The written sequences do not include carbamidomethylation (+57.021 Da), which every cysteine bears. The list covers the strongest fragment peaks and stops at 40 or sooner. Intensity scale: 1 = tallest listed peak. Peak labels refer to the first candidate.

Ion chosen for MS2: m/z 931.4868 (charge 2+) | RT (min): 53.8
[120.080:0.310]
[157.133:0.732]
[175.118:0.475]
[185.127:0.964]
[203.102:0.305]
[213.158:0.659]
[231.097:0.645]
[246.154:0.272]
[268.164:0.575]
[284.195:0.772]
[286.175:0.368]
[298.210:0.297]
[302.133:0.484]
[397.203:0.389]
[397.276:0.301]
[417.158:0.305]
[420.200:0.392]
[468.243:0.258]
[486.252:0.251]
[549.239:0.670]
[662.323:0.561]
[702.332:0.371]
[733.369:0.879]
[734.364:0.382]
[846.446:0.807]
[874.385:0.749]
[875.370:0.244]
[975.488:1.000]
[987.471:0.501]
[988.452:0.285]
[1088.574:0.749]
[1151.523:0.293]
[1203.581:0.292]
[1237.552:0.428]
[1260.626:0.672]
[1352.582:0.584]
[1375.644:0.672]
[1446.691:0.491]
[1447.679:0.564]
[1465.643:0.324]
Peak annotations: 175.118 = y1; 246.154 = y2; 702.332 = y6; 874.385 = y8; 987.471 = y9; 1237.552 = y11; 1352.582 = y12; 1465.643 = y13; 213.158 = b2; 284.195 = b3; 397.276 = b4; 1447.679 = y13-18; 298.210 = internal LAL
Assignment: VLALLDSYLGDETPEAR [probable, 90%]
PTMs: none | Explained intensity: 31% | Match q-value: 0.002

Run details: The digestion used trypsin. The experiment used Q Exactive HF-X as its mass spectrometer.